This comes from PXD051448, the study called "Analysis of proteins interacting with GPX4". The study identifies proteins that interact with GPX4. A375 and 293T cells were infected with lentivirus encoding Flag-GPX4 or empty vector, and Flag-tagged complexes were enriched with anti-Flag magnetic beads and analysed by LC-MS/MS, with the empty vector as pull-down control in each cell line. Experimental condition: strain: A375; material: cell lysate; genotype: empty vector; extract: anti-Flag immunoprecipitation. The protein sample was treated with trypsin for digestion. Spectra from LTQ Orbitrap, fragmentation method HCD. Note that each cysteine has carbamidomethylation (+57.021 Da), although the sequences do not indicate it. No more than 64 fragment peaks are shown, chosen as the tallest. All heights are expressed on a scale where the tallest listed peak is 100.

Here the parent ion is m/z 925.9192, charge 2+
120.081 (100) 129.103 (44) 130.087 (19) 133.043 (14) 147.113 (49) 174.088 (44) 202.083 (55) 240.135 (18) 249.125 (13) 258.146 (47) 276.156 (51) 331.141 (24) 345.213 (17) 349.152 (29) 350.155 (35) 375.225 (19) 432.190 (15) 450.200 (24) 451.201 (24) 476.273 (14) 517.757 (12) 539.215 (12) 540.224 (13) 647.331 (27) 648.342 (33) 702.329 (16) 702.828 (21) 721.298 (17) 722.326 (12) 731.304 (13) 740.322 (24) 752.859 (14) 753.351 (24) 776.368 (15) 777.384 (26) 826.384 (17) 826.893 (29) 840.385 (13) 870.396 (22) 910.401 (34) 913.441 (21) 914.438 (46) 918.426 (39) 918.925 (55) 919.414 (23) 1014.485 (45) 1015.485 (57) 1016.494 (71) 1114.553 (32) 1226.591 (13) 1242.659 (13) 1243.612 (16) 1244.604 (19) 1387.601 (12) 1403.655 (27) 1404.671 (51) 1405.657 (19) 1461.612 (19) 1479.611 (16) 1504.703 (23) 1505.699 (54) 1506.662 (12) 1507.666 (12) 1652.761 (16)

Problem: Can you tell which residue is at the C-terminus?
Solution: The residue is lysine (K).

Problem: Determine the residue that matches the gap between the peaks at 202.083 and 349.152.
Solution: The peaks are 147.069 apart, matching phenylalanine (F) with residue mass 147.068.

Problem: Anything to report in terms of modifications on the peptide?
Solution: No.

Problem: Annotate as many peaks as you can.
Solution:
120.081 → immonium F
129.103 → y1-H2O+
130.087 → y1-NH3+
133.043 → immonium C(cam)
147.113 → y1+
174.088 → a2+
202.083 → b2+
258.146 → y2-H2O+
276.156 → y2+
331.141 → b3-H2O+
349.152 → b3+
375.225 → y3+
432.190 → b4-H2O+
450.200 → b4+
476.273 → y4+
913.441 → y8+
1014.485 → y9+
1015.485 → y9+ isotope
1016.494 → y9+ 2nd isotope

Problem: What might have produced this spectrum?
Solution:
* NSFTCQVTHEGNTVEK (prob. 0.99)

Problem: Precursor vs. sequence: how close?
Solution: Theoretical m/z = 925.9205, thus error = -1.4 ppm.

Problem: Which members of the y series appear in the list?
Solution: y1, y2, y3, y4, y8 and y9.

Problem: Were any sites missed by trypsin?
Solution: No missed cleavages.